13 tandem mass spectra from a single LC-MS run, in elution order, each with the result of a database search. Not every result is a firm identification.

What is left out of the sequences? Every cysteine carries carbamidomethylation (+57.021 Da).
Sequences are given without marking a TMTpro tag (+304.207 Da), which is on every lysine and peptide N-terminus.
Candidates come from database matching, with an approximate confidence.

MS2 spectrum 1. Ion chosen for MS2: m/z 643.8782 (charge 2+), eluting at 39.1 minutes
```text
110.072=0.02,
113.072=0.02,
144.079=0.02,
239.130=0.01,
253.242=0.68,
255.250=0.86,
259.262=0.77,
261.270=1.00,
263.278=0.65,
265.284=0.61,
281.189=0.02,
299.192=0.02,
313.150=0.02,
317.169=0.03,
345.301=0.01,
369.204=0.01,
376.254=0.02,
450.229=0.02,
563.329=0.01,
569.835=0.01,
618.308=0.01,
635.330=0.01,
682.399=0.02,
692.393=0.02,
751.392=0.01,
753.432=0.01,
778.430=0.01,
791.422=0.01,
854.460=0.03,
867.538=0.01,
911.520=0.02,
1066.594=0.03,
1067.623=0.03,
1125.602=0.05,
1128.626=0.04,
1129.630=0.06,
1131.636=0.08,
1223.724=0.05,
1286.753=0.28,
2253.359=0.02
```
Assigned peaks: 682.40 y4, 753.43 y5 +A, 911.52 y7 +GT, 376.25 b1 +A, 692.39 b5
Peptide candidates:
- AGTASSGK [toss-up]

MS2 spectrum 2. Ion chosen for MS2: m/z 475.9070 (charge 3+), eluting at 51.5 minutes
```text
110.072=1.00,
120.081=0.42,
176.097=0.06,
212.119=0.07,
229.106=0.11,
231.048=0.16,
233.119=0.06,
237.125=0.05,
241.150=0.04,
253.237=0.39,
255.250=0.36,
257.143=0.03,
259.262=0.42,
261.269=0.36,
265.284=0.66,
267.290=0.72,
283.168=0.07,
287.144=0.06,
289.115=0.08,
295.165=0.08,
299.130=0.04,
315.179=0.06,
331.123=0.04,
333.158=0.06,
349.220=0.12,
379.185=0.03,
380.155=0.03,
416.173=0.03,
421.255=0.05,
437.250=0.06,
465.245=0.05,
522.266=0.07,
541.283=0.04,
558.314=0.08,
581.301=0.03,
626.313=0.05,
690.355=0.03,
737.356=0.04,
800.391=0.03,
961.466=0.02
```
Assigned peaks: 421.26 y3 +FVR, 558.31 y4 +H, 961.47 y8, 465.25 b1 +C, 522.27 b2 +G, 737.36 b4 +SQ, 541.28 y4-NH3, 800.39 y6-NH3, 437.25 a1, 581.30 a3, 416.17 int. MHF, 110.07 immonium H, 120.08 immonium F
Peptide candidates:
- CGSQMHFVR [toss-up]

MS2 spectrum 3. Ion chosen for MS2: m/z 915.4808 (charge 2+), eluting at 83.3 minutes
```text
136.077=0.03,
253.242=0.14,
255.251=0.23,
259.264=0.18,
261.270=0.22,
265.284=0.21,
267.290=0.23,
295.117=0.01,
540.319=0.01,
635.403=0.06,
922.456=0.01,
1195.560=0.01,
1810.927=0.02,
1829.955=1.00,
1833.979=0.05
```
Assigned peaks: 635.40 y3 +PSK, 922.46 b5, 1195.56 b8 +TGD, 1829.96 prec, 136.08 immonium Y
Peptide candidates:
- AYGYYTGDPSK [toss-up]

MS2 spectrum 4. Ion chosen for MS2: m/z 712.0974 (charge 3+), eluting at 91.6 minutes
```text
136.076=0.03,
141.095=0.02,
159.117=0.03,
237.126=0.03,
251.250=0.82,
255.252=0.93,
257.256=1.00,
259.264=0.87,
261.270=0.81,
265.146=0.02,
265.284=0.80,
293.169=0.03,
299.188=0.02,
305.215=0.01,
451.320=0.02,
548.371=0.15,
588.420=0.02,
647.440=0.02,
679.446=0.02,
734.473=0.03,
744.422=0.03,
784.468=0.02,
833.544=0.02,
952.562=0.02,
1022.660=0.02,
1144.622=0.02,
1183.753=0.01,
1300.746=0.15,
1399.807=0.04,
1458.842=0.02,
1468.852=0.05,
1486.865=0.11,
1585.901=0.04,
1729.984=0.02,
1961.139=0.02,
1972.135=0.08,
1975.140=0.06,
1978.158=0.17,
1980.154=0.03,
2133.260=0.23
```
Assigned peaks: 451.32 y1 +K, 548.37 y2 +P, 647.44 y3 +V, 734.47 y4 +S, 833.54 y5 +V, 1729.98 y10, 1022.66 b4, 1300.75 b6 +YD, 1399.81 b7 +V, 1486.87 b8 +S, 1585.90 b9 +V, 1468.85 b8-H2O, 784.47 b9-H2O 2+, 1458.84 a8, 2133.26 prec, 136.08 immonium Y, 305.22 cleaved tag
Peptide candidates:
- VKGEYDVSVPK at M+1 [very likely]
Mods: only the fixed ones

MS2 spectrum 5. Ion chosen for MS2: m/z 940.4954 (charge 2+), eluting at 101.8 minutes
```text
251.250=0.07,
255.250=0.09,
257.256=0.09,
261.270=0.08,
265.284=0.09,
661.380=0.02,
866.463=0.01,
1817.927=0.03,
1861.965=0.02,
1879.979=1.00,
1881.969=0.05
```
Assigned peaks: 661.38 b4, 1879.98 prec
Peptide candidates:
- GDLAPNFEANTTIGR [toss-up]

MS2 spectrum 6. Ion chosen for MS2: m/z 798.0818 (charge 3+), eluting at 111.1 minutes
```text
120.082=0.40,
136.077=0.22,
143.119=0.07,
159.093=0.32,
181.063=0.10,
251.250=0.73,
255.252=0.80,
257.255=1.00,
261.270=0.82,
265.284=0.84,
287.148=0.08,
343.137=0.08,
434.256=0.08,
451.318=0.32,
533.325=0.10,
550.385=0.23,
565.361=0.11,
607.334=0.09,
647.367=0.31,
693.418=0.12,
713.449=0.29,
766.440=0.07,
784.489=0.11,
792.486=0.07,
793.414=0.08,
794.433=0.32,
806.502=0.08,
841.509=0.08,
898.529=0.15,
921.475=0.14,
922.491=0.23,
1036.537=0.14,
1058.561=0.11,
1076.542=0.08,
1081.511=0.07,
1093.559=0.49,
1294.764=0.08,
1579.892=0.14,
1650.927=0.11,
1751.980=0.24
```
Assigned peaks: 451.32 y1 +K, 565.36 y2 +N, 693.42 y3 +Q, 806.50 y4 +L, 607.33 b4, 793.41 b5 +W, 921.48 b6 +Q, 1081.51 b7 +C, 159.09 immonium W
Peptide candidates:
- AGSSWQCETCLLQNK at M+2 [very likely]
Mods: only the fixed ones

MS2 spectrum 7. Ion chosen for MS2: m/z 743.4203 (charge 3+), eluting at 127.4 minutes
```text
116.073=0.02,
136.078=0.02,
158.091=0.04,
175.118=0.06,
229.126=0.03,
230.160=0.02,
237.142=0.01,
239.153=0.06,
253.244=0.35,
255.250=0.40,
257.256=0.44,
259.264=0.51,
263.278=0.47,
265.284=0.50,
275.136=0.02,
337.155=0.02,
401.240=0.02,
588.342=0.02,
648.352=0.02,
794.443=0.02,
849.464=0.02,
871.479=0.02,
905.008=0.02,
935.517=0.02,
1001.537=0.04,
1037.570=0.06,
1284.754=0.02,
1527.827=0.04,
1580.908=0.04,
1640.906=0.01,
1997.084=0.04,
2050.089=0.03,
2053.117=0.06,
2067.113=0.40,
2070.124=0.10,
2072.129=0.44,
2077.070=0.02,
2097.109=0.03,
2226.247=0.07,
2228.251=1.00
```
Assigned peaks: 175.12 y1 +R, 588.34 y5, 1001.54 y9, 1580.91 y11 +KF, 905.01 y13 2+ +ID, 648.35 b3 +DID, 1284.75 b6 +KFG, 1527.83 b8 +NE, 1640.91 b9 +I, 871.48 b10 2+ +T, 935.52 b11 2+ +Q, 158.09 y1-NH3, 229.13 y2-NH3, 2228.25 prec
Peptide candidates:
- DIDKFGNEITQLAR [very likely]
Mods: only the fixed ones

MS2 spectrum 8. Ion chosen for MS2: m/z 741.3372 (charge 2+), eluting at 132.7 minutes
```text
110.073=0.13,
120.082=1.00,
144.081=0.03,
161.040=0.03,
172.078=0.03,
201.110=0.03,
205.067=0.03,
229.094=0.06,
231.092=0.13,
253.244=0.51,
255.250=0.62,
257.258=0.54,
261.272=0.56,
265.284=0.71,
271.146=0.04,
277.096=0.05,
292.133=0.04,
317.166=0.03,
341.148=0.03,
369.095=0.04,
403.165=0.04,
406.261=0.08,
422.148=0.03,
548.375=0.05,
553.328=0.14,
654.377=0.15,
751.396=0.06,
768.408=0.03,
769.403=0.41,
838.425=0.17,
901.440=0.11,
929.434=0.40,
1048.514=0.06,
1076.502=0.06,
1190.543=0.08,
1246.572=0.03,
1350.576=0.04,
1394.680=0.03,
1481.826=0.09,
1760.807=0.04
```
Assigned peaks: 292.13 y2 +CL, 406.26 b1 +T, 553.33 b2 +F, 654.38 b3 +T, 769.40 b4 +D, 929.43 b5 +C, 1076.50 b6 +F, 1190.54 b7 +N, 1350.58 b8 +C, 751.40 b4-H2O, 901.44 a5, 1048.51 a6, 422.15 int. CFN, 120.08 immonium F
Peptide candidates:
- TFTDCFNCL [near certain]
Mods: only the fixed ones

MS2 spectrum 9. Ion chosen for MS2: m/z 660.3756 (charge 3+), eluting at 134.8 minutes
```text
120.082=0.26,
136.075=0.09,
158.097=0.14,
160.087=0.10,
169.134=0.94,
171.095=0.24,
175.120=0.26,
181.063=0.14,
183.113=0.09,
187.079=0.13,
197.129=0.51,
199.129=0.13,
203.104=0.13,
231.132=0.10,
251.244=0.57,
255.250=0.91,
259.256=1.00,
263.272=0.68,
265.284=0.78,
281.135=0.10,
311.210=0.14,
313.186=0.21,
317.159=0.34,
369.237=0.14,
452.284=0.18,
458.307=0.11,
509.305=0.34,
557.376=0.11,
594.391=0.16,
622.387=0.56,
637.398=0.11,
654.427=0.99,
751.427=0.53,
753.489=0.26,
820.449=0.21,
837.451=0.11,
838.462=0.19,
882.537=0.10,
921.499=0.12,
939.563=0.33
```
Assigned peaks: 175.12 y1 +R, 458.31 y4 +VAI, 557.38 y5 +V, 654.43 y6 +P, 753.49 y7 +V, 882.54 y8 +E, 939.56 y9 +G, 452.28 b1 +F, 509.31 b2 +G, 622.39 b3 +L, 751.43 b4 +E, 838.46 b5 +S, 637.40 y6-NH3, 820.45 b5-H2O, 921.50 b6-H2O, 594.39 a3, 120.08 immonium F
Peptide candidates:
- FGLESTTGEVPVVAIR [near certain]
Mods: only the fixed ones

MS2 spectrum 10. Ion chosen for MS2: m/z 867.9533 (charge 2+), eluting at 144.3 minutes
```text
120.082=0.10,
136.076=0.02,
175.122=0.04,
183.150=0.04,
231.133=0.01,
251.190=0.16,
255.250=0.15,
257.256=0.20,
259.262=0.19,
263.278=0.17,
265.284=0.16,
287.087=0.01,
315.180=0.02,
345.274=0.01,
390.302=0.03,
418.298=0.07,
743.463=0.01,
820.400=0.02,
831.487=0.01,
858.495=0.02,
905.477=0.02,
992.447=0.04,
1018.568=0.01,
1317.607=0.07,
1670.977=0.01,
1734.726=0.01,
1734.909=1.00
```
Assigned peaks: 820.40 y6, 992.45 y8 +GD, 1317.61 y11 +PID, 418.30 b1 +I, 743.46 b4 +PID, 390.30 a1, 1734.91 prec, 120.08 immonium F, 136.08 immonium Y
Peptide candidates:
- IPIDGDFFSYTR [very likely]
Mods: only the fixed ones

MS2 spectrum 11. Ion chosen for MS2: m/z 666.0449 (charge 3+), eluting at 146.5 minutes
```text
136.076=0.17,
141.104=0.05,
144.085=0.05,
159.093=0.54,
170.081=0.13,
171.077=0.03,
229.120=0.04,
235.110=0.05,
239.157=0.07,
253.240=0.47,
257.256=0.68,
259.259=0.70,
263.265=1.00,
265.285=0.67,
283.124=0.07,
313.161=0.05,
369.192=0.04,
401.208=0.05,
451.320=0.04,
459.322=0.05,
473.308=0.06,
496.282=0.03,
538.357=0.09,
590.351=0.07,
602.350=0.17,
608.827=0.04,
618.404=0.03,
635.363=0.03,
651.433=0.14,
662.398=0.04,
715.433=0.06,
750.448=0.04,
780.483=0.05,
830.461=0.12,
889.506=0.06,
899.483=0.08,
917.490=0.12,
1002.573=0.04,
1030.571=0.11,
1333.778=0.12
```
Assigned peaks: 451.32 y1 +K, 538.36 y2 +S, 651.43 y3 +I, 780.48 y4 +E, 473.31 b2 +PA, 602.35 b3 +E, 715.43 b4 +I, 830.46 b5 +D, 917.49 b6 +S, 1030.57 b7 +L, 899.48 b6-H2O, 159.09 immonium W
Peptide candidates:
- PAEIDSLWEISK [near certain]
Mods: only the fixed ones

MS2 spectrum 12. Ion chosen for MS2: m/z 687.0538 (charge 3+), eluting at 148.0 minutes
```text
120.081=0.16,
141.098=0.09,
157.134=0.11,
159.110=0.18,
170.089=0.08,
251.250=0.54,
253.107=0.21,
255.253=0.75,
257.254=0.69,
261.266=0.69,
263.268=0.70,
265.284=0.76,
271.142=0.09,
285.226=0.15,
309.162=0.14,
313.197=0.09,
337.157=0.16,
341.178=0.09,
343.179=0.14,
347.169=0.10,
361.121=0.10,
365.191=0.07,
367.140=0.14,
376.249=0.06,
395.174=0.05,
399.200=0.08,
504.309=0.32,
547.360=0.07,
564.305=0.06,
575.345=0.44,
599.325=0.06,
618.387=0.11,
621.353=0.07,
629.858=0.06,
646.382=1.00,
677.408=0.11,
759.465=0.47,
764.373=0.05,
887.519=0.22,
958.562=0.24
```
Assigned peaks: 376.25 b1 +A, 504.31 b2 +Q, 575.35 b3 +A, 646.38 b4 +A, 759.47 b5 +L, 887.52 b6 +Q, 958.56 b7 +A, 618.39 a4
Peptide candidates:
- AQAALQAVNSVQSGNLAL [very likely]
Mods: only the fixed ones

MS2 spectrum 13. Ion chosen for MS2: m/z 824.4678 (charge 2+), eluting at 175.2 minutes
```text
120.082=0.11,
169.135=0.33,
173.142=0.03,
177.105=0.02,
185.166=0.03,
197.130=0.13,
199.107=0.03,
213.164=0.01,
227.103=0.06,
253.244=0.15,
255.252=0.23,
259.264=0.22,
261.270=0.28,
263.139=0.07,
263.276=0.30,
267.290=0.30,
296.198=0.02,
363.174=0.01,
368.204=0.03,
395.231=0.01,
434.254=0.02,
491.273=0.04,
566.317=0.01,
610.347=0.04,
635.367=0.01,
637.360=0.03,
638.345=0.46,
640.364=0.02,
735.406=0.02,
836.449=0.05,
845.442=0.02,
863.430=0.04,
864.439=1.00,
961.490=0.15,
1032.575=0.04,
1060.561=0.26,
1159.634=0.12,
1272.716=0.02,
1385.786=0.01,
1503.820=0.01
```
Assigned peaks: 263.14 y2 +PF, 434.25 b1 +E, 491.27 b2 +G, 638.35 b3 +F, 735.41 b4 +P, 864.44 b5 +E, 961.49 b6 +P, 1060.56 b7 +V, 1159.63 b8 +V, 1272.72 b9 +I, 1385.79 b10 +L, 610.35 a3, 836.45 a5, 169.14 int. PV-CO, 197.13 int. PV, 199.11 int. PE-CO, 227.10 int. PE, 296.20 int. PVV, 120.08 immonium F
Peptide candidates:
- EGFPEPVVILPF [near certain]
Mods: only the fixed ones

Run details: Biological source: Cricetulus griseus. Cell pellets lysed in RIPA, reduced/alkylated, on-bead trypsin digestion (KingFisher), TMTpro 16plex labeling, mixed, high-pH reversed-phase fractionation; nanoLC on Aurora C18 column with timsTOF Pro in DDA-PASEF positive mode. Experimental condition: run type: fraction series; strain: CHO-K1 GS; material: cells; extract: tryptic peptides, high pH reversed-phase fraction; fraction: fraction 3. Proteolysis was carried out with trypsin. The mass spectrometer used for acquisition was timsTOF Pro.